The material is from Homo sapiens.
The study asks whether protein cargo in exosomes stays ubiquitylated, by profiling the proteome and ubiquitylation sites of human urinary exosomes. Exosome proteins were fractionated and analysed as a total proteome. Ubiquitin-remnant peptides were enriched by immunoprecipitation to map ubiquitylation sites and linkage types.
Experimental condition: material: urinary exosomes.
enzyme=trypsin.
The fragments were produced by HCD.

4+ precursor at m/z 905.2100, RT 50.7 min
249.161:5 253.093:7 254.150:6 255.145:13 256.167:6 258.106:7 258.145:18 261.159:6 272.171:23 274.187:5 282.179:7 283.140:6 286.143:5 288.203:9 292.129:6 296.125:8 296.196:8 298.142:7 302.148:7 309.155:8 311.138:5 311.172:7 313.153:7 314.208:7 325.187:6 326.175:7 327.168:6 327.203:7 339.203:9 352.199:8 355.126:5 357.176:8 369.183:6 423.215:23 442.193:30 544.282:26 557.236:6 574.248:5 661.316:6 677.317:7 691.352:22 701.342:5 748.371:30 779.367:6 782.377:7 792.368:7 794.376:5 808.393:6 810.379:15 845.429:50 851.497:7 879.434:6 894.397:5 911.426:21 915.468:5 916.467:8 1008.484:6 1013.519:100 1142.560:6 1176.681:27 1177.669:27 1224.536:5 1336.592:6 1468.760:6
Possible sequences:
1. AYANDKFTPSEQVEGVVVTLVNLEPAPGFSANPR isolated at M+1 [0.65]
2. AYANDKFTPSEQ[Deamidated]VEGVVVTLVNLEPAPGFSANPR [0.20]
3. AYANDKFTPSEQVEGVVVTLVN[Deamidated]LEPAPGFSANPR [0.05]
Protein match: Cartilage intermediate layer protein 2 (CILP2, Q8IUL8)
Marked peaks (best match):
249.161 5 ?
253.093 7 ?
254.150 6 ?
255.145 13 y2-17
256.167 6 int. GVV
258.106 7 int. EQ
258.145 18 ?
261.159 6 ?
272.171 23 y2
274.187 5 ?
282.179 7 ?
283.140 6 int. ANP
286.143 5 ?
288.203 9 ?
292.129 6 int. GFS
296.125 8 ?
296.196 8 int. VTL-18
298.142 7 int. EPA
302.148 7 int. PGF
309.155 8 ?
311.138 5 ?
311.172 7 ?
313.153 7 ?
314.208 7 int. VTL
325.187 6 ?
326.175 7 ?
327.168 6 ?
327.203 7 int. LVN
339.203 9 ?
352.199 8 ?
355.126 5 ?
357.176 8 int. EQV
369.183 6 y3-17
423.215 23 y8(2+)
442.193 30 int. PSEQ
544.282 26 y5
557.236 6 ?
574.248 5 ?
661.316 6 ?
677.317 7 ?
691.352 22 y6
701.342 5 ?
748.371 30 y7
779.367 6 ?
782.377 7 ?
792.368 7 b7-18
794.376 5 ?
808.393 6 ?
810.379 15 b7
845.429 50 y8
851.497 7 ?
879.434 6 ?
894.397 5 b8-17
911.426 21 b8
915.468 5 ?
916.467 8 y9
1008.484 6 b9
1013.519 100 y10
1142.560 6 y11
1176.681 27 ?
1177.669 27 ?
1224.536 5 b11
1336.592 6 ?
1468.760 6 y14